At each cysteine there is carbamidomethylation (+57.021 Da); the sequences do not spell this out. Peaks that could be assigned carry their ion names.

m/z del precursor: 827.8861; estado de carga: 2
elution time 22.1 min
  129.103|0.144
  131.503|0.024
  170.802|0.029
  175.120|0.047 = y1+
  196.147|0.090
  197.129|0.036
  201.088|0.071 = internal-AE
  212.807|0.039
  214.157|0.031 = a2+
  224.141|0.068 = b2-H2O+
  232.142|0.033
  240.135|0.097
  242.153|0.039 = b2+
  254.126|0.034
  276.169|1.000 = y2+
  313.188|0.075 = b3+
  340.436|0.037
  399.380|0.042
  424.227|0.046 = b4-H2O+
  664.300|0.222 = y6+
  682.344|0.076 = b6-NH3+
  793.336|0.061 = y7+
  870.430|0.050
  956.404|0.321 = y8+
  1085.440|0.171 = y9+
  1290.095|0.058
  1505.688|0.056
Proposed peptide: QLAEKEYEGSEDTR
Estimated probability: 0.99
Modified residues: none; Mass error: +5.7 ppm; Bonds covered: 8 of 13; Organism: Homo sapiens; Observed mass: 1653.758 Da; Order not fixed by the main ion series: Q1-L2, E4-K5, G9-D12

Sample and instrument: The biological material was derived from Homo sapiens. Enzyme: trypsin. Fragmentation mode: HCD.